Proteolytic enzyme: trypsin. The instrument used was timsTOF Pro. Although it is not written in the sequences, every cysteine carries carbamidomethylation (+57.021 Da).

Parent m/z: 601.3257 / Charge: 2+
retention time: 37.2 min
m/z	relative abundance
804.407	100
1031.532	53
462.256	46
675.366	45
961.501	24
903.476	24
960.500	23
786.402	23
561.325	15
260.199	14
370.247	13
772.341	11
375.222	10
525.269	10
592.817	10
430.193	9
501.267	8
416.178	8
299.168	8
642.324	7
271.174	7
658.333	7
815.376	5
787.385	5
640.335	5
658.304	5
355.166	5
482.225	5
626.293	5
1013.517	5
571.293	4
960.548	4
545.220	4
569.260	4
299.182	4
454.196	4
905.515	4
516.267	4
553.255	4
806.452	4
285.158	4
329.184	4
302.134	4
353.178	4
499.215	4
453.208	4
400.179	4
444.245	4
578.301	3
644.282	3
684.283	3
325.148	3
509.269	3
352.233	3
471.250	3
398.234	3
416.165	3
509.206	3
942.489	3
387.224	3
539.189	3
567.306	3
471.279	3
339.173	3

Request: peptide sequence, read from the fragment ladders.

With a charge of 2+, the precursor at m/z 601.3257 amounts to 1200.637 Da as a neutral molecule.

The y ladder begins at 19.018 (water plus a proton) and is read from the C-terminus:
y2 260.199: +241.181 = possibly K + L/I (order not shown)
y3 375.222: +115.023 = D
y4 462.256: +87.034 = S
y5 561.325: +99.069 = V
y6 675.366: +114.041 = N
y7 804.407: +129.041 = E
y8 903.476: +99.069 = V
y9 960.500: +57.024 = G
y10 1031.532: +71.032 = A
The gap from the last y ion to the whole peptide (MH+) is 170.11, which corresponds to possibly A + V, or G + L/I (order not shown)

From the N-terminus, the b series, with one proton (1.007) as its origin:
b? 299.168: +298.161 = residues not identified by this step
b? 398.234: +99.066 = V

Combined: (170.11 Da)AGVENVSD(241.181 Da). These steps give only the mass of each gap.

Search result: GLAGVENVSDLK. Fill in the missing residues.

GL weighs 170.106, for the gap of 170.11.
LK weighs 241.179, for the gap of 241.181.
Peptide mass: 1200.635 Da (calculated).

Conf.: almost certain
Peak labels: 804.41 is y7 | 1031.53 is y10 | 462.26 is y4 | 675.37 is y6 | 961.50 is y9 isotope | 903.48 is y8 | 960.50 is y9 | 786.40 is y7-H2O | 561.33 is y5 | 260.20 is y2 | 370.25 is a5 | 375.22 is y3 | 592.82 is precursor-NH3 2+ | 430.19 is ENVS internal | 416.18 is NVSD internal | 299.17 is b4 | 271.17 is a4 | 658.33 is y6-NH3 | 787.39 is y7-NH3 | 1013.52 is y10-H2O | 516.27 is y10 2+ | 329.18 is y6-H2O 2+ | 302.13 is VSD internal | 400.18 is GVEN internal | 444.25 is y4-H2O | 509.27 is b6-H2O | 398.23 is b5 | 942.49 is y9-H2O